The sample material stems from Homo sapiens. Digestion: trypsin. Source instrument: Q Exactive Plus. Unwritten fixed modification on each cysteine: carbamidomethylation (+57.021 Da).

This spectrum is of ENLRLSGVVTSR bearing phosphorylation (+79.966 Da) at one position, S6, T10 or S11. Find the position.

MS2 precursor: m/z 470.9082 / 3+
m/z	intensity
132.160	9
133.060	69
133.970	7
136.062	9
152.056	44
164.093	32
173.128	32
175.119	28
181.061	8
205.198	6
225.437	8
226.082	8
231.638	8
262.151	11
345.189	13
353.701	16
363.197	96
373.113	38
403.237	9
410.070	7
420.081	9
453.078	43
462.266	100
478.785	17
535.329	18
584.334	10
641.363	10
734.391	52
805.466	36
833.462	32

The site that agrees with y_4++ at 231.638, y_3 at 363.197 and y_4 at 462.266 is S6 and not T10. A fit to y_2 at 262.151, y_3 at 363.197 and y_4 at 462.266 is obtained with S6 and not with S11. The modification is assigned to S6: ENLRLS(ph)GVVTSR.

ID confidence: 99%
Peak assignments:
- y_1, 175.119
- b_2-H2O, 226.082
- y_4++, 231.638
- y_2, 262.151
- y_3-H2O, 345.189
- y_3, 363.197
- y_4, 462.266
- y_9-H3PO4++, 478.785
- y_10-H3PO4++, 535.329